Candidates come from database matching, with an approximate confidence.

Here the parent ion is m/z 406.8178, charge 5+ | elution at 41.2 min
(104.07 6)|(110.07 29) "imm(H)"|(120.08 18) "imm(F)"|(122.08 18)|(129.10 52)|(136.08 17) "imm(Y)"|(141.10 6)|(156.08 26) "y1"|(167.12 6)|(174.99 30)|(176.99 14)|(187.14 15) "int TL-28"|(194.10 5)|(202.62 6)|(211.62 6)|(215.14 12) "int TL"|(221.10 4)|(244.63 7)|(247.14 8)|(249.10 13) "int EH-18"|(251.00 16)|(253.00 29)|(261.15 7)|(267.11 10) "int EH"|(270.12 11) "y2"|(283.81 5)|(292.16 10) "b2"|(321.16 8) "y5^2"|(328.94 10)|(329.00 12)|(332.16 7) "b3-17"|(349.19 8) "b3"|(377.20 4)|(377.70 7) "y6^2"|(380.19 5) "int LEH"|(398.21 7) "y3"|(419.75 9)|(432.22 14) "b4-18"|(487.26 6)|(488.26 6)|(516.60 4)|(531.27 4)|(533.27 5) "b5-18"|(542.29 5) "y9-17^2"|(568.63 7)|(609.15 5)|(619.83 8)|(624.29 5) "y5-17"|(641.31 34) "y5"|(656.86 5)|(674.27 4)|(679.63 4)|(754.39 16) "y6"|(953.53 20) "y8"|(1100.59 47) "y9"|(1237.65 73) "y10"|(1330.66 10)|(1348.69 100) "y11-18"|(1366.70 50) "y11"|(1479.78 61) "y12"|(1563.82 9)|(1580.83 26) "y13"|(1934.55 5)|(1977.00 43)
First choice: KYGTTLEHFAKIGWKNH (prob. 99%)
Molecular formula: C95H140N26O24; Error: -0.4 ppm; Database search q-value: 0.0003; Source protein: Sterol carrier protein 2 (SCP2, P07857); Position in protein: 172-188; Species: Bos taurus

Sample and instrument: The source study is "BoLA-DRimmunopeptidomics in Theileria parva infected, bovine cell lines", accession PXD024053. The analysed material came from Bos taurus. The spectra come from peptides that were not subjected to protease digestion.